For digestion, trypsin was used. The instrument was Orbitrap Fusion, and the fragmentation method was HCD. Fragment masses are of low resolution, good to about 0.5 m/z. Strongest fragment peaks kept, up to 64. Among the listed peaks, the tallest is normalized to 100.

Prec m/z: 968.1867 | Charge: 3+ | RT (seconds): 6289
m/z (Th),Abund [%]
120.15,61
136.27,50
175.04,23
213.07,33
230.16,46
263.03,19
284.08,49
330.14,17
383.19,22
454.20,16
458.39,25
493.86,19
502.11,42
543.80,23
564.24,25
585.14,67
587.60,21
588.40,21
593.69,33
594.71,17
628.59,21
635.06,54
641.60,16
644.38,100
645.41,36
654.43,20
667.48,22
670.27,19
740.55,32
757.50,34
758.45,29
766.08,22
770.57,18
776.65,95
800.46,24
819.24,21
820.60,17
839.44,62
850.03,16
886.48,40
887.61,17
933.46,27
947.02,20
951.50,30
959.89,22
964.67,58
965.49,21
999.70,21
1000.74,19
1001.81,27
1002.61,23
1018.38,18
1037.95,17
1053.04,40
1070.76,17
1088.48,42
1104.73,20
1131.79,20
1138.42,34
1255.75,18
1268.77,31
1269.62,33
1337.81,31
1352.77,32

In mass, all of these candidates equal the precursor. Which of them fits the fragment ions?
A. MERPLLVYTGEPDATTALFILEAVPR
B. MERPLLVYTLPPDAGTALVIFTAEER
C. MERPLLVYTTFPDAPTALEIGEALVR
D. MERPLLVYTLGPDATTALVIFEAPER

Chosen: C (MERPLLVYTTFPDAPTALEIGEALVR). b and y ions matched in the spectrum: 12 for A, 8 for B, 20 for C and 7 for D.

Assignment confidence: 99%
Assignments:
mz,ion
120.15,Imm-F
136.27,Imm-Y
175.04,y1
458.39,y4
502.11,b8++
635.06,y12++
644.38,y6
645.41,y6 isotope
670.27,y13++
740.55,b6
757.50,y7
776.65,y15++
839.44,b7
850.03,y16++
886.48,y8
887.61,y8 isotope
951.50,y18++
999.70,y9
1070.76,y10
1138.42,y21++
1268.77,y12